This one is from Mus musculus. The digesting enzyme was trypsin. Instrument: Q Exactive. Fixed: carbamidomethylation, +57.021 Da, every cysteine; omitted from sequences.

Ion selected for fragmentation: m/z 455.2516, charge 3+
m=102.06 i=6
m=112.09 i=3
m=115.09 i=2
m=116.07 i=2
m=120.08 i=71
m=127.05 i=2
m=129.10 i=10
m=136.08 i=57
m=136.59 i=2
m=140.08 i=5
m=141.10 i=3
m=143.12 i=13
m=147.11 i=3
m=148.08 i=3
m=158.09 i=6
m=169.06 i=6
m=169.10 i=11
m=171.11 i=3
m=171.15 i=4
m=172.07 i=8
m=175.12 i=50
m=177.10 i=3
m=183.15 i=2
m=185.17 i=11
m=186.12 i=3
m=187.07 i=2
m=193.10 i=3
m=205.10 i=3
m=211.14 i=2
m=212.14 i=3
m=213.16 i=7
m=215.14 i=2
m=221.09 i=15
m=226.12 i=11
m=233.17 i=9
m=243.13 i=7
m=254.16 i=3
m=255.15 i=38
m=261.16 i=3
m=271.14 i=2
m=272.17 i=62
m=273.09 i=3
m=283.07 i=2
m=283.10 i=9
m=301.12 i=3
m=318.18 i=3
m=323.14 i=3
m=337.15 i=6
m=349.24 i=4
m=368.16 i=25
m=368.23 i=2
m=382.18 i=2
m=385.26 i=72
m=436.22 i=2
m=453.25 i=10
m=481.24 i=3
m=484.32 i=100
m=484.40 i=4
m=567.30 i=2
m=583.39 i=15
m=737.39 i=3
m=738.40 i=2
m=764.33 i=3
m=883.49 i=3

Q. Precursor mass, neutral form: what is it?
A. 1362.733 Da, which is the difference m/z − 1.00728 multiplied by 3.

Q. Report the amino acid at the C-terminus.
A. Arginine (R)

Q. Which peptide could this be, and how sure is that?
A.
1. YGFIEGNVVIPR (prob. 0.99)

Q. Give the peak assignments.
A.
ion	m/z
imm. E	102.06
imm. R-NH3	112.09
imm. F	120.08
imm. Y	136.08
y2²⁺	136.59
y1-NH3	158.09
internal EG-H2O	169.06
internal GN	172.07
y1	175.12
internal GF-CO	177.10
internal IP-CO	183.15
internal VI-CO	185.17
internal EG	187.07
a2	193.10
internal GF	205.10
internal IP	211.14
internal VI	213.16
internal IE-CO	215.14
b2	221.09
internal FI-CO	233.17
internal IE	243.13
y2-H2O	254.16
y2-NH3	255.15
internal FI	261.16
internal GNV	271.14
y2	272.17
internal EGN-H2O	283.10
internal EGN	301.12
internal GFI	318.18
b3	368.16
y3-NH3	368.23
y3	385.26
a4	453.25
b4	481.24
y4	484.32
y5	583.39
b7-NH3	764.33
y8	883.49

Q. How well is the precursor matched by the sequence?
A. Error in ppm: +2.5 (calculated m/z 455.2505).

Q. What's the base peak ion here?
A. What appears at m/z 484.32 is y4, namely the last 4 residues (VIPR), charge 1+.

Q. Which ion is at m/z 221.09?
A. m/z 221.09 corresponds to b2, i.e. the first 2 residues (YG), charge 1+.

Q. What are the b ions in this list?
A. b2, b3 and b4.